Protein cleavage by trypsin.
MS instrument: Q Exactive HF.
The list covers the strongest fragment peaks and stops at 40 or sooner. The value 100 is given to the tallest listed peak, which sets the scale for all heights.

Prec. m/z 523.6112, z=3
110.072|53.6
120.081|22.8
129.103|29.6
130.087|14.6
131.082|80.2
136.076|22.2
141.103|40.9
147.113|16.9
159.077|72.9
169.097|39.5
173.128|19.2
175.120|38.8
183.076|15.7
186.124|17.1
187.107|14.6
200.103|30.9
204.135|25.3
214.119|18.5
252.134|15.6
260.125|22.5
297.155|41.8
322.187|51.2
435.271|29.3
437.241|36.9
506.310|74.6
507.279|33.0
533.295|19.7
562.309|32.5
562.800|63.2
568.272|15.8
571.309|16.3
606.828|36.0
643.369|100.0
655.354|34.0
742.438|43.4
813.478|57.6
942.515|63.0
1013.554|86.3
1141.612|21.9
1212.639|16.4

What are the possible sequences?
SATPAQAQ(deam)AVHAFIR [almost certain]

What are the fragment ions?
175.120 is y1, 435.271 is y3, 506.310 is y4, 643.369 is y5, 322.187 is y5(2+), 742.438 is y6, 813.478 is y7, 942.515 is y8, 1013.554 is y9, 507.279 is y9(2+), 1141.612 is y10, 571.309 is y10(2+), 1212.639 is y11, 606.828 is y11(2+), 655.354 is y12(2+), 437.241 is y12(3+), 159.077 is b2, 260.125 is b3, 562.800 is y10-17(2+), 131.082 is a2, 141.103 is internal-PA-28, 169.097 is internal-PA, 200.103 is internal-AQ, 297.155 is internal-PAQ, 568.272 is internal-PAQAQ(deam)A, 110.072 is immonium H, 120.081 is immonium F